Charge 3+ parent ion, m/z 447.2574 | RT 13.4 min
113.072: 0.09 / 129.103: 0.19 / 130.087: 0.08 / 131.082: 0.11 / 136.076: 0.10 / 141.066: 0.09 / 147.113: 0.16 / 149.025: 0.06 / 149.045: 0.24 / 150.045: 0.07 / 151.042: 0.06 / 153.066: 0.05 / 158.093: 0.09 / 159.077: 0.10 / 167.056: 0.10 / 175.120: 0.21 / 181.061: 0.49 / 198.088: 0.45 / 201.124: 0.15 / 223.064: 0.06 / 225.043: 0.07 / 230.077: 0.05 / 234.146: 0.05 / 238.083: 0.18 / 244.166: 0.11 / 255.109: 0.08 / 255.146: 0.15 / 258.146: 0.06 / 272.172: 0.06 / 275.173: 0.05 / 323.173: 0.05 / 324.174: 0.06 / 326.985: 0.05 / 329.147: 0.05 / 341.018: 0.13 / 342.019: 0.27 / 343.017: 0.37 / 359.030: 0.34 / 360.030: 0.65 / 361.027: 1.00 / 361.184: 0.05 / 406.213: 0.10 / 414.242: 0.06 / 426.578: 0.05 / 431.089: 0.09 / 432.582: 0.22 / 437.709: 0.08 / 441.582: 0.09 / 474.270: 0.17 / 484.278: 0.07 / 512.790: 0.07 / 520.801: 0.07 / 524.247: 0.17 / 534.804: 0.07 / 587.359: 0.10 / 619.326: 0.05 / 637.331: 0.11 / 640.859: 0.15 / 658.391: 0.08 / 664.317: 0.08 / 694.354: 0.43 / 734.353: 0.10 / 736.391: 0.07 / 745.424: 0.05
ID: RRPGQSAITTPR (90%)
Calculated monoisotopic mass: 1338.7480 Da | Explained intensity: 13% | Backbone bonds with an ion: 8 of 11 | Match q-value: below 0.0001 | From protein: chorismate synthase (FUG_LOCUS55162, A0A2H3G7P0) | Location: 46-57 | Protein's organism: Gibberella zeae | Residues the ladder does not order: R1-G4
Interpreted peaks: 175.120 = y(1), 272.172 = y(2), 474.270 = y(4), 587.359 = y(5), 658.391 = y(6), 745.424 = y(7), 234.146 = b(4) 2+, 484.278 = b(9) 2+, 534.804 = b(10) 2+, 158.093 = y(1)-NH3, 255.146 = y(2)-NH3, 736.391 = b(7)-NH3, 441.582 = precursor-NH3 3+

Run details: Sample organism: Fusarium graminearum. Experimental condition: extract: stress granule-enriched fraction. The enzyme used for digestion was trypsin. Acquired on Q Exactive.